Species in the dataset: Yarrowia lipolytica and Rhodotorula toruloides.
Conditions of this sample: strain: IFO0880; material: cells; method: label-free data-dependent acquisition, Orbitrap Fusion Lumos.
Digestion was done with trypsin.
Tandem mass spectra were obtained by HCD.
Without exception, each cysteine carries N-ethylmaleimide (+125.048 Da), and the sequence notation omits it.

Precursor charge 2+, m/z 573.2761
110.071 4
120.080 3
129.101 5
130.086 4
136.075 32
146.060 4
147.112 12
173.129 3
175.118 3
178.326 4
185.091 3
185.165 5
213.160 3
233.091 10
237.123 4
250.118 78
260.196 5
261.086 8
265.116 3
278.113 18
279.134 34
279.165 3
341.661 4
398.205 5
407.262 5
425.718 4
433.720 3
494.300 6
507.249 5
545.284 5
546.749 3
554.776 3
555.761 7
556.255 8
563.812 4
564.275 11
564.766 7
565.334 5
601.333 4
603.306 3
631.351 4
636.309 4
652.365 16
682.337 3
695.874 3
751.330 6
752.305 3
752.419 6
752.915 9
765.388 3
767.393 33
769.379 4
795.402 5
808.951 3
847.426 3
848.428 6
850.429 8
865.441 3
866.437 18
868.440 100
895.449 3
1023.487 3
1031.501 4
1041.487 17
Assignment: NYTDSASFIK
ID confidence: 99%
Also possible: none in contention
Modified residues: none
Molecular formula: C51H76N12O18
Calculated mass: 1144.5401 Da
Backbone bonds with an ion: 9 of 9
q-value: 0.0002
Fragment assignments: y1 = 147.112, y2 = 260.196, y3 = 407.262, y4 = 494.300, y5 = 565.334, y6 = 652.365, y7 = 767.393, y8 = 868.440, y9 = 1031.501, b2 = 278.113, y1-H2O = 129.101, y1-NH3 = 130.086, y8-H2O = 850.429, y8-H2O^2 = 425.718, y9-H2O^2 = 507.249, b2-NH3 = 261.086, a2 = 250.118, precursor-H2O^2 = 564.275, precursor-NH3^2 = 564.766, int. YT-CO = 237.123, int. YT = 265.116, imm. F = 120.080, imm. Y = 136.075